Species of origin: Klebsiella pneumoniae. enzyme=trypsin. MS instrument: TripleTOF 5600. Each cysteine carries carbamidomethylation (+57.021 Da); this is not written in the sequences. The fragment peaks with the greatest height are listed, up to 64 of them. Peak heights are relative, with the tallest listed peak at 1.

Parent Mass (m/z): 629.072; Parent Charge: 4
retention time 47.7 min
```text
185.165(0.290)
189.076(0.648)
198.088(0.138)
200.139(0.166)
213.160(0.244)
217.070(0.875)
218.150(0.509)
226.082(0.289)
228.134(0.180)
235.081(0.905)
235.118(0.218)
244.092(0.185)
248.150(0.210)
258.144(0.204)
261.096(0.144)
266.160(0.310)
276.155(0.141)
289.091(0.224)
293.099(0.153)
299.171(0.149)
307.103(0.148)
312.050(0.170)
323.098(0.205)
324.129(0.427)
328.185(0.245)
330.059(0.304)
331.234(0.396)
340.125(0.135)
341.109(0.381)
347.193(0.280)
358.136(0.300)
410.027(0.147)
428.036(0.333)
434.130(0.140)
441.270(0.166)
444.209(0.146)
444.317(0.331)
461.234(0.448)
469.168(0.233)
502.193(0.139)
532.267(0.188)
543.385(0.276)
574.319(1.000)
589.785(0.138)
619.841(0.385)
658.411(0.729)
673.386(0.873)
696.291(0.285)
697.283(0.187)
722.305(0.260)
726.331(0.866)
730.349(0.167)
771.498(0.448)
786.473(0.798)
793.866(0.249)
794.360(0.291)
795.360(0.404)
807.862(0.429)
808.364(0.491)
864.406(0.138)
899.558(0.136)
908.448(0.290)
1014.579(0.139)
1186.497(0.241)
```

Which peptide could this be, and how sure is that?
  HKAEYTPHVDTGDYIIVLNAEK, probability 0.99

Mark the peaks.
248.150 b2-H2O; 258.144 y2-H2O; 266.160 b2; 276.155 y2; 299.171 LNA internal; 347.193 y3; 444.209 y4-NH3; 461.234 y4; 532.267 b9(2+); 574.319 y5; 589.785 b10(2+); 673.386 y6; 726.331 b13(2+); 730.349 b6; 786.473 y7; 807.862 b14(2+); 808.364 b14(2+) iso1; 864.406 b15(2+); 899.558 y8

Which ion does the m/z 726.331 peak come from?
The ion observed at m/z 726.331 is b13(2+). It represents the first 13 residues (HKAEYTPHVDTGD), charge 2+.

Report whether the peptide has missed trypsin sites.
1 missed, following K2.

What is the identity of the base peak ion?
The ion observed at m/z 574.319 is y5. It represents the last 5 residues (LNAEK), charge 1+.